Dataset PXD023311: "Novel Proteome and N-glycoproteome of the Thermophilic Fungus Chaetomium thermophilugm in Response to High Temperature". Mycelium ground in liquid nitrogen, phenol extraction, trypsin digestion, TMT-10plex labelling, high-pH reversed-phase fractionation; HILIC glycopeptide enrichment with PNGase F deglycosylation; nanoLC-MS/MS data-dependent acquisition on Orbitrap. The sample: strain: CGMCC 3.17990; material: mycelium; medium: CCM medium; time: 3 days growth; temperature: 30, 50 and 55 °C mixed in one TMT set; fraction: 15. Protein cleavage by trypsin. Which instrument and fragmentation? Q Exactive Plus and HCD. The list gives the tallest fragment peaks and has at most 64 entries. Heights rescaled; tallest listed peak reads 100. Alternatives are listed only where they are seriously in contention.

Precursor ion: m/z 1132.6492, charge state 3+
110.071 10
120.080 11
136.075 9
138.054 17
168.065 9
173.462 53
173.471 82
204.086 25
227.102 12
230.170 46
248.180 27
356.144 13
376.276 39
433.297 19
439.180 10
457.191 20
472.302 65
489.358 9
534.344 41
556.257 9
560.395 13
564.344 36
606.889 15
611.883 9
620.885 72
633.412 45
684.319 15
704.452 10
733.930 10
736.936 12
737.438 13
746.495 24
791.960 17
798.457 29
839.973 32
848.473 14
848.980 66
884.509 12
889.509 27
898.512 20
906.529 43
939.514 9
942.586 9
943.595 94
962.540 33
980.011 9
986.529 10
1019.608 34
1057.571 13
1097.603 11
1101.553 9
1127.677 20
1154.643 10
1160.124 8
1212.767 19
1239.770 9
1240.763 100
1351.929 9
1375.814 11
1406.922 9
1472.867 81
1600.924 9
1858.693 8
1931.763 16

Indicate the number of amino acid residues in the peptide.
A total of 25 residues.

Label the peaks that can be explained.
y1 at 376.276, y2 at 433.297, y3 at 534.344, y4 at 633.412, y5 at 746.495, y6 at 906.529, y7 at 1019.608, y11 at 1375.814, y12 at 1472.867, y12^2 at 736.936, y13 at 1600.924, b4 at 943.595, b4^2 at 472.302, b6 at 1127.677, b6^2 at 564.344, b7 at 1240.763, b7^2 at 620.885, b9^2 at 733.930, b10^2 at 798.457, b11^2 at 848.980, b12^2 at 898.512, b13^2 at 962.540, y13-H2O^2 at 791.960, b7-H2O^2 at 611.883, b11-H2O^2 at 839.973, a7 at 1212.767, int(PE) at 227.102, int(PEE) at 356.144, int(PEET) at 457.191, int(PEETV) at 556.257, int(PEETVQ) at 684.319, whole tag at 230.170, y12^2+i at 737.438

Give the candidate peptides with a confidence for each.
(tmt)-K(tmt)QLDPSIPEETVQPGSVLLC(cam)IVTGK(tmt) (confidence 99%)